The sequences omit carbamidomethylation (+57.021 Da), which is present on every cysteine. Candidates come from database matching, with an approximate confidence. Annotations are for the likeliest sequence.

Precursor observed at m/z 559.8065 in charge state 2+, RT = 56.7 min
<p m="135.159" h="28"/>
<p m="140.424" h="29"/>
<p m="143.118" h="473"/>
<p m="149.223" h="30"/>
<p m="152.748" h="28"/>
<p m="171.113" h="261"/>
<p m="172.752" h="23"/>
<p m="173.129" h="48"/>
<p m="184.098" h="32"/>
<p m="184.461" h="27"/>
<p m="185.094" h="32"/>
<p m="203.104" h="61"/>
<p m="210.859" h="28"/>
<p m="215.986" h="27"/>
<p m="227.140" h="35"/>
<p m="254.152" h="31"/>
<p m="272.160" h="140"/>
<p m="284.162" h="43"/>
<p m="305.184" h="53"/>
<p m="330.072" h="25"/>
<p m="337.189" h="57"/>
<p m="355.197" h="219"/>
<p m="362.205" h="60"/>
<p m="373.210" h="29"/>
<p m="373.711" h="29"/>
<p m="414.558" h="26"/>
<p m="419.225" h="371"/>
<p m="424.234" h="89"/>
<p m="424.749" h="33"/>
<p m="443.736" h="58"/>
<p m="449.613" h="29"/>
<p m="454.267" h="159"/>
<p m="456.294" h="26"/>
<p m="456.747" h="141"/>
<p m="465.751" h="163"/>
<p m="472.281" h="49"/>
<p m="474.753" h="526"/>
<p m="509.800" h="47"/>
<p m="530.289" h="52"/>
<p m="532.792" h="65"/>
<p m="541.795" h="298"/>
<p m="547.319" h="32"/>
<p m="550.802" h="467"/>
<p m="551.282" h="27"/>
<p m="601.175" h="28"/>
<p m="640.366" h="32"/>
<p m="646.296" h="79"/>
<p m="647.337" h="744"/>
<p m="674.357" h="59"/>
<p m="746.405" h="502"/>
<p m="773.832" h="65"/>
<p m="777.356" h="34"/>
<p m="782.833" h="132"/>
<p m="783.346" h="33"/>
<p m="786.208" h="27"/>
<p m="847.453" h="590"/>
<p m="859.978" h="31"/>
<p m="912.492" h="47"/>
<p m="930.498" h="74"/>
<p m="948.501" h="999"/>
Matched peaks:
- y3 +TGK, 305.184
- y4 +G, 362.205
- y5 +G, 419.225
- y6 +K[Succinyl], 647.337
- y7 +V, 746.405
- y7^2, 373.711
- y8 +T, 847.453
- y8^2, 424.234
- y9 +T, 948.501
- y9^2, 474.753
- b2 +GI, 171.113
- b3 +T, 272.160
- b4 +T, 373.210
- b5 +V, 472.281
- y9-H2O, 930.498
- y9-H2O^2, 465.751
- b3-H2O, 254.152
- b4-H2O, 355.197
- b5-H2O, 454.267
- a2, 143.118
- precursor-H2O^2, 550.802
- int. TT-H2O, 185.094
- int. TT, 203.104
Candidates, best first:
* GITTVK[Succinyl]GGTGK - 90%
PTMs: succinylation on K6
Bond coverage: 7 of 10
Observed mass: 1117.598 Da

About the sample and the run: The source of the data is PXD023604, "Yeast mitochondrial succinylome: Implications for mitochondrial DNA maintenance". The sample comes from Saccharomyces cerevisiae. Experimental condition: material: mitochondria (mitoplasts); genotype: wild type; extract: anti-succinyllysine enrichment. Proteolytic enzyme: trypsin. Tandem mass spectra were obtained on LTQ Orbitrap Elite by means of HCD fragmentation.